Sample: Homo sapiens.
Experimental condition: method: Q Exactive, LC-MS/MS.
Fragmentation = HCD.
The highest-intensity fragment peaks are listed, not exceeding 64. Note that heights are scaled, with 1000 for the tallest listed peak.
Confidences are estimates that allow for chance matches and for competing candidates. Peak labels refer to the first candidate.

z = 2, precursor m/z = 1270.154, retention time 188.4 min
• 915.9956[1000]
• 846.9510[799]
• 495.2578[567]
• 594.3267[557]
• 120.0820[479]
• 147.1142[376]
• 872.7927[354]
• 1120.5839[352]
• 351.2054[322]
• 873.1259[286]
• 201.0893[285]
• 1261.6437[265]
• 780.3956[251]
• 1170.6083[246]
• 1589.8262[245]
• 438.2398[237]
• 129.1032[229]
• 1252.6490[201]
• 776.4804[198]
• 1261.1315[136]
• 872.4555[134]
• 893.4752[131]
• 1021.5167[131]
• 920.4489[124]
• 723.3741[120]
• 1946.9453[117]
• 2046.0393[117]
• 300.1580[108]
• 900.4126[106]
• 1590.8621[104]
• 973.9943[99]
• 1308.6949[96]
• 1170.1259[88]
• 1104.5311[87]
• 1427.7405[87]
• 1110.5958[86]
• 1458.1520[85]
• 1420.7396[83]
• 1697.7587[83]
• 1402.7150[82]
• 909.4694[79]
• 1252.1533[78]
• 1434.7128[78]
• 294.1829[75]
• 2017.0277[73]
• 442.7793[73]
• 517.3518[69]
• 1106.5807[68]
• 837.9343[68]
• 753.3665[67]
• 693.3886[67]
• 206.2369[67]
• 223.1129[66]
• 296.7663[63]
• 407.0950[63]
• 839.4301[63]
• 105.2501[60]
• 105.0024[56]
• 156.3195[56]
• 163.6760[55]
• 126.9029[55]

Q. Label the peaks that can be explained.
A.
immonium F: 120.0820
y1-H2O: 129.1032
y1: 147.1142
b2: 201.0893
y2: 294.1829
b3: 300.1580
y3: 351.2054
y4: 438.2398
y5: 495.2578
y6: 594.3267
y7: 723.3741
y8: 780.3956
y9: 893.4752
y18++: 915.9956
b9: 1021.5167
y11: 1106.5807
b10: 1120.5839
y22++: 1170.1259
precursor-H2O++: 1261.1315
precursor-NH3++: 1261.6437
y14-NH3: 1402.7150

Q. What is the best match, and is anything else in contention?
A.
  AEVFFDGVRVPSENVLGEVGSGFK (confidence 99%)

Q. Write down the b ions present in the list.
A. b2, b3, b9 and b10.

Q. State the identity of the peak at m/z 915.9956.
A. The peak at m/z 915.9956 is assigned to y18++, which represents the last 18 residues (GVRVPSENVLGEVGSGFK), charge 2+.

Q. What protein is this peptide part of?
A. Very long-chain specific acyl-CoA dehydrogenase, mitochondrial (ACADVL, P49748), residues 308 to 331.

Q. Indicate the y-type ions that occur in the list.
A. y1, y2, y3, y4, y5, y6, y7, y8, y9, y11, y18 and y22.